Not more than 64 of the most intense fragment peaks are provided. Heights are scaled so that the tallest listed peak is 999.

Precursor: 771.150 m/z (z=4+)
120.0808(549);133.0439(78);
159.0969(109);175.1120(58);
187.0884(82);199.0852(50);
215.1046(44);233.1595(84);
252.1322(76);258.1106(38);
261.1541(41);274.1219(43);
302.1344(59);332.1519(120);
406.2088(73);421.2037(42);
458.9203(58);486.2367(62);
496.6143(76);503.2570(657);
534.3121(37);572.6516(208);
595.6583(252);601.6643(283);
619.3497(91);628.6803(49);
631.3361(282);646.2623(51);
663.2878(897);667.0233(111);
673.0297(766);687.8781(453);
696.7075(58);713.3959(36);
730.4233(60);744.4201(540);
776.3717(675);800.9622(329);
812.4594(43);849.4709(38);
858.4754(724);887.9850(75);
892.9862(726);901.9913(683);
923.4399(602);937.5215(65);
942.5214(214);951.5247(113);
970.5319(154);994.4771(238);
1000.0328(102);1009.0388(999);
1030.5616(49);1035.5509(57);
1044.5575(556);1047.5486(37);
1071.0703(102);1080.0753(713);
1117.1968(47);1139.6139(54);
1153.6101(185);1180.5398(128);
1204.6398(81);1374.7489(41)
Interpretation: RLEK[Carbamidomethyl]EVGTPHGIILDSVDAAFIC[Carbamidomethyl]PGSSR
Estimated confidence: uncertain, 45%
Not ruled out: RLEKE[Carbamidomethyl]VGTPHGIILDSVDAAFIC[Carbamidomethyl]PGSSR (outside chance, 15%); RLE[Carbamidomethyl]KEVGTPHGIILDSVDAAFIC[Carbamidomethyl]PGSSR (outside chance, 10%)
Positional isomers that this scan does not fully resolve.
What each peak is for the leading candidate: 406.21 -> y4 | 503.26 -> y5 +P | 252.13 -> y5++ | 663.29 -> y6 +C[Carbamidomethyl] | 776.37 -> y7 +I | 923.44 -> y8 +F | 994.48 -> y9 +A | 1180.54 -> y11 +DA | 713.40 -> b5 | 812.46 -> b6 +V | 970.53 -> b8 +GT | 1204.64 -> b10 +PH | 631.34 -> b11++ +G | 1374.75 -> b12 +I | 687.88 -> b12++ | 458.92 -> b12+++ | 744.42 -> b13++ +I | 496.61 -> b13+++ | 800.96 -> b14++ +L | 534.31 -> b14+++ | 858.48 -> b15++ +D | 572.65 -> b15+++ | 901.99 -> b16++ +S | 601.66 -> b16+++ | 951.52 -> b17++ +V | 1009.04 -> b18++ +D | 673.03 -> b18+++ | 1044.56 -> b19++ +A | 696.71 -> b19+++ | 1080.08 -> b20++ +A | 1153.61 -> b21++ +F | 646.26 -> y6-NH3 | 849.47 -> b15-H2O++ | 892.99 -> b16-H2O++ | 942.52 -> b17-H2O++ | 1000.03 -> b18-H2O++ | 1035.55 -> b19-H2O++ | 1071.07 -> b20-H2O++ | 215.10 -> internal VD | 258.11 -> internal DAA | 274.12 -> internal IC[Carbamidomethyl] | 302.13 -> internal DSV | 120.08 -> F immonium | 133.04 -> C(cam) immonium

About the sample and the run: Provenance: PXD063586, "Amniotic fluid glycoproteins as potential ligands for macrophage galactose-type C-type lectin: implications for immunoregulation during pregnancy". The sample comes from Homo sapiens. The sample: material: amniotic fluid. Protein cleavage by trypsin. Instrument | Orbitrap Exploris 480.